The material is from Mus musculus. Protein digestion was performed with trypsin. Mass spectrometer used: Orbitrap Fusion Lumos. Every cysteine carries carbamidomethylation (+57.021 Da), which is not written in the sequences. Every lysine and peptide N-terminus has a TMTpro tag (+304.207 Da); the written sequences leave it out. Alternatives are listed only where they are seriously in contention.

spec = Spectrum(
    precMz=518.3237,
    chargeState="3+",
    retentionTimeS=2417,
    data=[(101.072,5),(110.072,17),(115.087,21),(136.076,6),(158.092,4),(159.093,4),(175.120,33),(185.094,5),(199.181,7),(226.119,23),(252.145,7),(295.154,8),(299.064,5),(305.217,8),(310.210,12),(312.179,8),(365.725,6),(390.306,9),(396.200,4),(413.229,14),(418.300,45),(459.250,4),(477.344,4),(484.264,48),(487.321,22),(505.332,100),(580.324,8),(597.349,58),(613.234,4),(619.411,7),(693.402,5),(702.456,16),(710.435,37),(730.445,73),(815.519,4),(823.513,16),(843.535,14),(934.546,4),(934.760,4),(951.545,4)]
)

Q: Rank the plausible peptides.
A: ISPQLLLATHR
ID confidence: confident, 99%

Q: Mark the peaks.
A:
mz,ion
101.07,imm. Q
110.07,imm. H
158.09,y1-NH3
175.12,y1
185.09,int. SP
226.12,int. PQ
295.15,y2-NH3
305.22,cleaved tag
312.18,y2
390.31,a1
396.20,y3-NH3
413.23,y3
418.30,b1
484.26,y4
487.32,b2-H2O
505.33,b2
580.32,y5-NH3
597.35,y5
693.40,y6-NH3
710.44,y6
730.45,b4
823.51,y7
843.54,b5
934.55,y8-NH3